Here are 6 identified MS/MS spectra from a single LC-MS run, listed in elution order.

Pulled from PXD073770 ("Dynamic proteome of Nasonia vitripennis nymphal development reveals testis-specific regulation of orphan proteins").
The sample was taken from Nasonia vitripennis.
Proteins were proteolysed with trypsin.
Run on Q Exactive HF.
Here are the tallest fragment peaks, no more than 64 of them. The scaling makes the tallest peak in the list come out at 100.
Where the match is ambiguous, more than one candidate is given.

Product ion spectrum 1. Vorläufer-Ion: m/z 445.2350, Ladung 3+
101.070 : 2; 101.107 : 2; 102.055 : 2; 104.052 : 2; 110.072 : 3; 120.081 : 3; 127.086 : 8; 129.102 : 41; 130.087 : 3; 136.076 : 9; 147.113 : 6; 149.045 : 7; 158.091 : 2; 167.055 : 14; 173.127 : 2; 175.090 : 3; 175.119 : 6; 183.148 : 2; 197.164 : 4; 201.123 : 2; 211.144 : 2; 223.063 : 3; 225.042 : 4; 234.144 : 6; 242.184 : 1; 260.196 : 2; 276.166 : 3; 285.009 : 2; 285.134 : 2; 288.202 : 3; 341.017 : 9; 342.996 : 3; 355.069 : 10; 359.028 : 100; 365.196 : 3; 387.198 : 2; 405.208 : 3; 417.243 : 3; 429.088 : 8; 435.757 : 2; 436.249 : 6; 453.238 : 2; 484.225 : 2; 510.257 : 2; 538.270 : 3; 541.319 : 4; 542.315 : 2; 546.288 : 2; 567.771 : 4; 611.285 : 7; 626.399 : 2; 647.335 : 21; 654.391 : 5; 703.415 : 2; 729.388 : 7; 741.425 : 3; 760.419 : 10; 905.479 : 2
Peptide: RTGNSDMPIKSK, probability 90%
Backbone bonds with an ion: 5 of 11 | Protein match: Pre-rRNA-processing protein TSR1 homolog (A0A7M7G6W9) | Taxon: Nasonia vitripennis
Ion assignments: 129.10 y1-H2O, 234.14 y2, 147.11 y1, 130.09 y1-NH3, 104.05 imm. M, 510.26 y9++, 453.24 y8++, 101.11 imm. K, 703.42 y6, 158.09 b3++, 905.48 y8

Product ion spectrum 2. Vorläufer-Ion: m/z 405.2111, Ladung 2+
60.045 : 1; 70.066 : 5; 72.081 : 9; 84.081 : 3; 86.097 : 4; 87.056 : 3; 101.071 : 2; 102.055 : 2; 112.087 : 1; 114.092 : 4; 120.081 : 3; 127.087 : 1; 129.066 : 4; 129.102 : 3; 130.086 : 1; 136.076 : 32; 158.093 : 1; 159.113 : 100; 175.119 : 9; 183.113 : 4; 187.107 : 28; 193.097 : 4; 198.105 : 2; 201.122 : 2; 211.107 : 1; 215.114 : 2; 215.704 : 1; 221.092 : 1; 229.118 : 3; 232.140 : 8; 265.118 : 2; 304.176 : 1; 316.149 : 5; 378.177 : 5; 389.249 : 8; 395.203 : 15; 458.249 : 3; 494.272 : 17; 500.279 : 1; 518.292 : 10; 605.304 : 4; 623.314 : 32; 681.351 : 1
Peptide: SVEVYGR, probability 99%
Backbone bonds with an ion: 5 of 6
Ion assignments: 159.11 a2, 136.08 imm. Y, 623.31 y5, 187.11 b2, 494.27 y4, 395.20 y3, 175.12 y1, 72.08 imm. V, 232.14 y2, 378.18 y3-NH3, 316.15 b3, 193.10 internal YG-CO, 605.30 y5-H2O, 229.12 internal VE, 215.11 y2-NH3, 201.12 internal VE-CO, 102.06 imm. E, 158.09 y1-NH3, 60.05 a1, 112.09 imm. R-NH3, 211.11 internal VE-H2O, 221.09 internal YG

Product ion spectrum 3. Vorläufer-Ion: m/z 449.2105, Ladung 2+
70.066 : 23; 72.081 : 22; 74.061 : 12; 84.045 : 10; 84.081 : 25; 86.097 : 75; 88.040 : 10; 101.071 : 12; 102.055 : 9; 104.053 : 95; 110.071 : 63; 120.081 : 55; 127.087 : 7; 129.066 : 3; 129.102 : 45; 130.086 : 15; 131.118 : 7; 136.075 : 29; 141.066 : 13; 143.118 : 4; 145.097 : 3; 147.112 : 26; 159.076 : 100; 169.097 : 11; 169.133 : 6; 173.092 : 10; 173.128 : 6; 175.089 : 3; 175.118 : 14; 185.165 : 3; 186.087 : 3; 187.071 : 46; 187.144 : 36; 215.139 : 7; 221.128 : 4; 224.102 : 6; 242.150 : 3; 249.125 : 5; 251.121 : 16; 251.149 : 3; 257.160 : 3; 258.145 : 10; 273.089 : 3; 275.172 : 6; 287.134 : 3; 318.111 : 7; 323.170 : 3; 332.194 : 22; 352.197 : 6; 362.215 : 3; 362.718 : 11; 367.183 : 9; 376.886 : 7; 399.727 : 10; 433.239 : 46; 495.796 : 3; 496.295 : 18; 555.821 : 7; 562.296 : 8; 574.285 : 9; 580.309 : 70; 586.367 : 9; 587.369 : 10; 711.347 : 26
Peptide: DAMFTGQK, probability 99%
Backbone bonds with an ion: 6 of 7 | Protein match: Glucose-6-phosphate isomerase (100115189, A0A7M6UW58) | Taxon: Nasonia vitripennis
Ion assignments: 159.08 a2, 104.05 imm. M, 580.31 y5, 120.08 imm. F, 187.07 b2, 433.24 y4, 129.10 y1-H2O, 147.11 y1, 711.35 y6, 84.08 imm. K-NH3, 332.19 y3, 130.09 y1-NH3, 74.06 imm. T, 101.07 imm. Q, 258.15 y2-NH3, 88.04 a1, 84.05 imm. Q-NH3, 562.30 y5-H2O, 318.11 b3, 275.17 y2, 249.13 internal FT, 221.13 internal FT-CO, 287.13 internal TGQ, 257.16 y2-H2O, 186.09 internal GQ

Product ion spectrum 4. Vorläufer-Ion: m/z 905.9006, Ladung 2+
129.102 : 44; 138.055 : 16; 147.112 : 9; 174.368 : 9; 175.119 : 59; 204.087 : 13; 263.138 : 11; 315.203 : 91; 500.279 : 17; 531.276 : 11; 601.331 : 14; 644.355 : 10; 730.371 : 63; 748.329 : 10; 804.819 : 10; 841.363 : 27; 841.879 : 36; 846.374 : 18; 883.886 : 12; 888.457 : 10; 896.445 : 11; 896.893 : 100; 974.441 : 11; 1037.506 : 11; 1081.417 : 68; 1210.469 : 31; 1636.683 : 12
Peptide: ELYC[Carbamidomethyl]RDEDETPVER, probability 90%
Backbone bonds with an ion: 6 of 13 | Protein match: Dynactin subunit 2 (100122883, A0A7M7PW04) | Taxon: Nasonia vitripennis
Ion assignments: 896.89 parent-H2O++, 1081.42 b8, 730.37 y6, 175.12 y1, 1210.47 b9, 841.36 y13++, 500.28 y4, 601.33 y5, 1636.68 b13, 974.44 y8

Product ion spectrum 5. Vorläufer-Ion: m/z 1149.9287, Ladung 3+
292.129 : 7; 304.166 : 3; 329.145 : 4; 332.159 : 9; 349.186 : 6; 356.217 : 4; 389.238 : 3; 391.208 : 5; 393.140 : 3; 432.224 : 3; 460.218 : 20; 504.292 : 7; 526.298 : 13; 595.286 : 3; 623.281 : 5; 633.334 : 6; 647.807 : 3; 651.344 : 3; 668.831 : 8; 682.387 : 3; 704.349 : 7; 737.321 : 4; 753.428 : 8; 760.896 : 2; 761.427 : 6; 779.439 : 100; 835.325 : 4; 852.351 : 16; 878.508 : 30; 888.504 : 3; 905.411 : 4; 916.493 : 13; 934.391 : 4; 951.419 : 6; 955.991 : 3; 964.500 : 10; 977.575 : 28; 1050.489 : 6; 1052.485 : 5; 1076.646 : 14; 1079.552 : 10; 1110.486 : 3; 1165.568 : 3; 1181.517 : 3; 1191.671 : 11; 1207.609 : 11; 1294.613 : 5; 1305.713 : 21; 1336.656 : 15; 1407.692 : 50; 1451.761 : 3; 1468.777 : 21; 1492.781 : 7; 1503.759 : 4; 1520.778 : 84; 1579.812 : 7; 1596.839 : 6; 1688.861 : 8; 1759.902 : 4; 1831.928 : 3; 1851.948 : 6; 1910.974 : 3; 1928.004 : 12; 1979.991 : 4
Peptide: IIELFHYYQEALPAYQYNDVVVPGVHIEK, probability 99%
Backbone bonds with an ion: 20 of 28
Ion assignments: 779.44 y7, 1520.78 b12, 1407.69 b11, 878.51 y8, 977.58 y9, 1305.71 y12, 1468.78 y13, 460.22 internal PAYQ, 1336.66 b10, 1076.65 y10, 916.49 b7, 526.30 y4, 1928.00 y17, 1191.67 y11, 1207.61 b9, 1079.55 b8, 964.50 y17++, 332.16 internal PAY, 1688.86 b14, 668.83 b10++, 753.43 b6, 1579.81 y14-NH3, 292.13 internal YQ, 504.29 internal PGVHI, 704.35 b11++, 1492.78 a12, 1596.84 y14, 633.33 internal PGVHIE, 761.43 y7-H2O, 623.28 internal PAYQY, 391.21 internal PGVH, 1759.90 y15, 356.22 b3, 737.32 internal PAYQYN, 329.15 internal QEA, 1979.99 b16, 1503.76 b12-NH3, 682.39 y6, 955.99 y17-NH3++, 393.14 internal YND, 1910.97 y17-NH3, 389.24 y3, 1451.76 y13-NH3, 760.90 b12++

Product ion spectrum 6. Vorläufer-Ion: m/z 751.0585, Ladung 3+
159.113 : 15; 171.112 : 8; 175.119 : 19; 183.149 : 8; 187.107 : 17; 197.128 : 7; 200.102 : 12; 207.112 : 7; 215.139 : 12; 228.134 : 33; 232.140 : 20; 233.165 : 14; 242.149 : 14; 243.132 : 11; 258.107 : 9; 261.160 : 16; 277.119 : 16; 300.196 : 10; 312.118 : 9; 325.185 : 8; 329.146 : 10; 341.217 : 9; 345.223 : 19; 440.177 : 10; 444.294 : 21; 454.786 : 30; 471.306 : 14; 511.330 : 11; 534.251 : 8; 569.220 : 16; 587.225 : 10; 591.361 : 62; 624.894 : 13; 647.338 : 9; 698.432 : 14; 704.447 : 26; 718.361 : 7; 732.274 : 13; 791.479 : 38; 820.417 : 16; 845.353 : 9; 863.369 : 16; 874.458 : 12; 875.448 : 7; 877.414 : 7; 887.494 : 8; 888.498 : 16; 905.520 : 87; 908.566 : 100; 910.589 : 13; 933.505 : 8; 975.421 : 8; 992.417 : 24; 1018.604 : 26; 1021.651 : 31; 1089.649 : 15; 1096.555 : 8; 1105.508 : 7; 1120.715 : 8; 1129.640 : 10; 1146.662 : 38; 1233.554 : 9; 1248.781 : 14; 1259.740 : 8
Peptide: EEAQEYIEIGAINSLFVLGR, probability 99%
Backbone bonds with an ion: 14 of 19 | Protein match: ATP-citrate synthase (100119651, A0A7M7H182) | Taxon: Nasonia vitripennis
Ion assignments: 905.52 y8, 591.36 y5, 1146.66 y11, 791.48 y7, 228.13 internal IN, 704.45 y6, 1018.60 y9, 992.42 b8, 444.29 y4, 232.14 y2, 175.12 y1, 345.22 y3, 569.22 b5-H2O, 261.16 internal LF, 888.50 y8-NH3, 863.37 b7, 1089.65 y10, 233.17 internal LF-CO, 242.15 internal IGA, 732.27 b6-H2O, 200.10 internal AQ, 215.14 internal IE-CO, 243.13 internal IE, 1129.64 y11-NH3, 329.15 internal EAQ, 440.18 b4-H2O, 587.23 b5, 258.11 internal QE, 1233.55 b11, 845.35 b7-H2O, 312.12 b3-H2O, 171.11 internal IG, 1259.74 y12, 887.49 y8-H2O, 1105.51 b9